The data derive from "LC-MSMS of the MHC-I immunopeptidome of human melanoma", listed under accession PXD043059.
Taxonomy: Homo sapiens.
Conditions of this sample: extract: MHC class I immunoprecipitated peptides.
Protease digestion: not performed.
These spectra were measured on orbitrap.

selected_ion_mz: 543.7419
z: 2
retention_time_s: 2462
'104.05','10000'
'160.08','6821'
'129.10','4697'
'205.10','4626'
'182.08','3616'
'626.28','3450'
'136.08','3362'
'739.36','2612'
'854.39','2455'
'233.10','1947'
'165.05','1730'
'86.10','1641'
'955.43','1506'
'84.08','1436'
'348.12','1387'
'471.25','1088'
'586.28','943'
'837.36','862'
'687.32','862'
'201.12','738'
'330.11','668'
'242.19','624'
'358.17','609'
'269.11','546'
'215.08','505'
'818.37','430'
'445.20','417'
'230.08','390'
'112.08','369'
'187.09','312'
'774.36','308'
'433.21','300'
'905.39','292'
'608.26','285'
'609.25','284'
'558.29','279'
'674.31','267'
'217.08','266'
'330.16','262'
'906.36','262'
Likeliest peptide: MTDIKNDSY, probability 99%
PTMs: none
Chemical formula: C45H71N11O18S
Monoisotopic mass: 1085.4699 Da
Precursor error: -0.6 ppm
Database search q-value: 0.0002
From protein: Membrane progestin receptor gamma (PAQR5, Q9NXK6)
Species: Homo sapiens
Measured neutral mass: 1085.469 Da
Stretches of unproven order: K5-D7
Fragment assignments:
m/z 84.08: imm. K-NH3
m/z 86.10: imm. L/I
m/z 104.05: imm. M
m/z 136.08: imm. Y
m/z 182.08: y1
m/z 205.10: a2
m/z 215.08: b2-H2O
m/z 217.08: internal TD
m/z 230.08: internal ND
m/z 233.10: b2
m/z 242.19: internal IK
m/z 269.11: y2
m/z 330.11: b3-H2O
m/z 330.16: internal TDI
m/z 348.12: b3
m/z 358.17: internal KND
m/z 445.20: internal KNDS
m/z 471.25: internal DIKN
m/z 608.26: y5-H2O
m/z 609.25: y5-NH3
m/z 626.28: y5
m/z 739.36: y6
m/z 818.37: b7
m/z 837.36: y7-NH3
m/z 854.39: y7
m/z 905.39: b8
m/z 955.43: y8